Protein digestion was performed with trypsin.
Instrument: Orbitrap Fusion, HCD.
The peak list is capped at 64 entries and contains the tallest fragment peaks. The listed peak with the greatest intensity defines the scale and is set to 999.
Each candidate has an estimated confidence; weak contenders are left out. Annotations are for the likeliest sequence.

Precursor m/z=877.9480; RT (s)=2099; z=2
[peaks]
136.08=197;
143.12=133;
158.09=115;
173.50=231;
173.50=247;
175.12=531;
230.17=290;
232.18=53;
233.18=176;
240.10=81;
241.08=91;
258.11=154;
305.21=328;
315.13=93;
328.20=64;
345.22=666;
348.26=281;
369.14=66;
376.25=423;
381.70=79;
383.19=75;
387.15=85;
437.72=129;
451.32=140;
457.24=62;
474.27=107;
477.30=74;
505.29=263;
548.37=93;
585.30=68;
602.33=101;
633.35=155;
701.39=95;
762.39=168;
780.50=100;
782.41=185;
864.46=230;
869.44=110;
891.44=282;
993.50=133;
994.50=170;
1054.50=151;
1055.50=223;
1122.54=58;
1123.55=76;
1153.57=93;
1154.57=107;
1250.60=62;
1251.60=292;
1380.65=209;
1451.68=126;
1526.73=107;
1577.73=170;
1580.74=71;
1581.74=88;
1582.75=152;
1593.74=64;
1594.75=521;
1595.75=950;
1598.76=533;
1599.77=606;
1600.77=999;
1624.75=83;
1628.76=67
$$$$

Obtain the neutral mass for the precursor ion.
1753.881 Da, which is the difference m/z − 1.00728 multiplied by 2.

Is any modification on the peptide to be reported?
Yes, it is modified: a TMTpro tag on the N-terminus.

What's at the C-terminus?
The residue is arginine (R).

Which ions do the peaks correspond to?
175.12: y1+, 345.22: y3+, 474.27: y4+, 602.33: y5+, 701.39: y6+, 864.46: y7+, 993.50: y8+, 1122.54: y9+, 1250.60: y10+, 376.25: b1+, 505.29: b2+, 633.35: b3+, 762.39: b4+, 891.44: b5+, 1054.50: b6+, 1153.57: b7+, 158.09: y1-NH3+, 328.20: y3-NH3+, 457.24: y4-NH3+, 585.30: y5-NH3+, 348.26: a1+, 477.30: a2+, 315.13: internal QEG, 369.14: internal EQE-H2O, 387.15: internal EQE, 136.08: immonium Y, 305.21: whole tag, 1123.55: y9+ isotope, 1154.57: b7+ isotope

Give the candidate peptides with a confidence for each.
- [TMTpro]-AEQEEYVQEGIR [very high]

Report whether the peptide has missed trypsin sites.
There are none.

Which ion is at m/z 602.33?
m/z 602.33: y5+, the last 5 residues (QEGIR), charge 1+.